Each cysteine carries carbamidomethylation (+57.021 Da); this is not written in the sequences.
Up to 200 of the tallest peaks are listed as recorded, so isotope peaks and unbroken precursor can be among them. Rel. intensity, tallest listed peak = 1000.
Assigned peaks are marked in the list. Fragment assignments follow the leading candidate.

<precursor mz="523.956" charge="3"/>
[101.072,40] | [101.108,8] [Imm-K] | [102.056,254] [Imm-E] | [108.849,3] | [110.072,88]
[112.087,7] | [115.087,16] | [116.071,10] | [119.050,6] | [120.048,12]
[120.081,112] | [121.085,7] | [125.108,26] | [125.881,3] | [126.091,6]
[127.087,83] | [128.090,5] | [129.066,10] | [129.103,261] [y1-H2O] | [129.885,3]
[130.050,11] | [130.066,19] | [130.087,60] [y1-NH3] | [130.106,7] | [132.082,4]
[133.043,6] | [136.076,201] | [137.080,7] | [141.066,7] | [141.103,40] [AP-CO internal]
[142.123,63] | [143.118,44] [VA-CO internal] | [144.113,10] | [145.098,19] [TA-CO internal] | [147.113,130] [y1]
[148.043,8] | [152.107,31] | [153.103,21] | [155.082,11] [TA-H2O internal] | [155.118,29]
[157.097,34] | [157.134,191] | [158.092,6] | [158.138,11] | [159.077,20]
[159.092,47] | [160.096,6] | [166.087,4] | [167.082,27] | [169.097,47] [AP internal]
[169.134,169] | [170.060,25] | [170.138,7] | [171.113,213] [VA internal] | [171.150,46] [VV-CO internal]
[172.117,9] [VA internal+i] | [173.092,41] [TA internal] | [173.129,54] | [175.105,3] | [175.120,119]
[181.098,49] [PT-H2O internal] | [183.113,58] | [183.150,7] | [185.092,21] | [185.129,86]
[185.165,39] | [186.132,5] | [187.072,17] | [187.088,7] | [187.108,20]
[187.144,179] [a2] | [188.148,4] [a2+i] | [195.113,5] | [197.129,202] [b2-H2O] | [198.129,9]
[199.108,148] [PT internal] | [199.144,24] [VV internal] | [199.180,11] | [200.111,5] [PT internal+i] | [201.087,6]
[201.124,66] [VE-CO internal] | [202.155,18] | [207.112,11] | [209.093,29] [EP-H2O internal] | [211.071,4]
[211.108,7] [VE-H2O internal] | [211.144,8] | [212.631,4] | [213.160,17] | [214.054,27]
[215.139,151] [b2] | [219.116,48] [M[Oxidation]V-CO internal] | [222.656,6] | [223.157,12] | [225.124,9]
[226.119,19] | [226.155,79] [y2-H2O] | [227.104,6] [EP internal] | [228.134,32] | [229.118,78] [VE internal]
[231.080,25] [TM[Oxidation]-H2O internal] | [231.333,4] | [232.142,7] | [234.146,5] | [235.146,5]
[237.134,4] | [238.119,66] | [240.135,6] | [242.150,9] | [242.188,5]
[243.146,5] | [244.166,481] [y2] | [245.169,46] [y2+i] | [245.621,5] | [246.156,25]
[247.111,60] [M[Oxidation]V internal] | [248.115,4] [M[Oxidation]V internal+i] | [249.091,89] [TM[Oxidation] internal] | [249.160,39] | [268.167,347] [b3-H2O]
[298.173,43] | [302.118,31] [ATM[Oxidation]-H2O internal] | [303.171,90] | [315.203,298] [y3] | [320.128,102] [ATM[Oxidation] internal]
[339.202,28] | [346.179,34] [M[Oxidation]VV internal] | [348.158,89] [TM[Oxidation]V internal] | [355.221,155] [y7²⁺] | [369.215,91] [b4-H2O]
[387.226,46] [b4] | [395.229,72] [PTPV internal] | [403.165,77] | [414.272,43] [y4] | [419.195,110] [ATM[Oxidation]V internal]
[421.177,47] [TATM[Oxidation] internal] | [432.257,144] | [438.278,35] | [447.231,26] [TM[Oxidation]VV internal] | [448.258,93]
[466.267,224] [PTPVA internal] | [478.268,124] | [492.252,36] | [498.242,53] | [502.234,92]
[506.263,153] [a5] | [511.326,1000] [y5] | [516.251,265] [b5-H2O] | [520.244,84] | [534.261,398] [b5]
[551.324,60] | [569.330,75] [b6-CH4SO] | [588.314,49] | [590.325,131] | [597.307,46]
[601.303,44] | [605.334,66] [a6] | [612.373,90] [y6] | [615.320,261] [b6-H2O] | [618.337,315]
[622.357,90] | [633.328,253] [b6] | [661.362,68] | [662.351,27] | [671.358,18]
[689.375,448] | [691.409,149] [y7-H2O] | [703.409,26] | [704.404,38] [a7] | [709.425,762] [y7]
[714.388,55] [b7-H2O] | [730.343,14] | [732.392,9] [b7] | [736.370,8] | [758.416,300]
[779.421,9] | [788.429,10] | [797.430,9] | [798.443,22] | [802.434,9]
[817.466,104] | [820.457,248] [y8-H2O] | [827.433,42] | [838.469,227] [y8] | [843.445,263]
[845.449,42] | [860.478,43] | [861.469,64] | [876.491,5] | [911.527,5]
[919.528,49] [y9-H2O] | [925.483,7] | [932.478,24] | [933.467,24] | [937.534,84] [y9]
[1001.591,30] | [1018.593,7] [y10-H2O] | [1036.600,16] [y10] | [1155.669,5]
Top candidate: LTATM[Oxidation]VVEPTPVAPK - 99%
Mods: oxidation on M5; Molecular formula: C70H120N16O22S; Source protein: Cilia- and flagella-associated protein 36 (Tb10.70.1130, Q38B23); Residues: 246-260; Measured neutral mass: 1568.846 Da

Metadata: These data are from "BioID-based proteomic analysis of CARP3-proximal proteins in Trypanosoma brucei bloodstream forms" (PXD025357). Sample species: Trypanosoma brucei. For digestion, trypsin was used. What were the spectra measured on? Q Exactive. Fragments with a clear isotope pattern were recalculated as singly charged ions.